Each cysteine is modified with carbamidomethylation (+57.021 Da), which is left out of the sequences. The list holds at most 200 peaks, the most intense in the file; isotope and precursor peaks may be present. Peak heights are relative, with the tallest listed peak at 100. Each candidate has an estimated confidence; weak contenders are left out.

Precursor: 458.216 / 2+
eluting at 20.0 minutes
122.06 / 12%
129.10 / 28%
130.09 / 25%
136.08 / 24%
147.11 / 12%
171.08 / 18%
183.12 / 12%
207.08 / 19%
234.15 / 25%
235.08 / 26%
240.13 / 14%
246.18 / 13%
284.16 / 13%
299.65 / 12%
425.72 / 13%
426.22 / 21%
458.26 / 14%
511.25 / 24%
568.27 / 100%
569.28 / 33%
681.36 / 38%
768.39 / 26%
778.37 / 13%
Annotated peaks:
- 129.10: y1-H2O+
- 130.09: y1-NH3+
- 136.08: Y immonium
- 147.11: y1+
- 171.08: b2-CH4SO+
- 207.08: a2+
- 234.15: y2+
- 235.08: b2+
- 284.16: b3-CH4SO+
- 426.22: prec-CH4SO++
- 568.27: y6+
- 569.28: y6+ isotope
- 681.36: y7+
- 768.39: y8+
Proposed sequence: M(ox)SLGGGYSK (confidence 99%)
Molecular formula: C38H62N10O14S
Matched intensity: 76%
Bond coverage: 5 of 8
Taxon: Aspergillus oryzae
Precursor neutral mass: 914.417 Da
Cleavage: one end was not made by the enzyme
Residues the ladder does not order: G4-Y7

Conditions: The study's record names Lathyrus oleraceus and Aspergillus oryzae RIB40. The sample: material: aqueous extract of colonized pea; time: 7 days; medium: whole yellow pea (solid-state fermentation). Digested with trypsin. MS instrument: Orbitrap Exploris 480.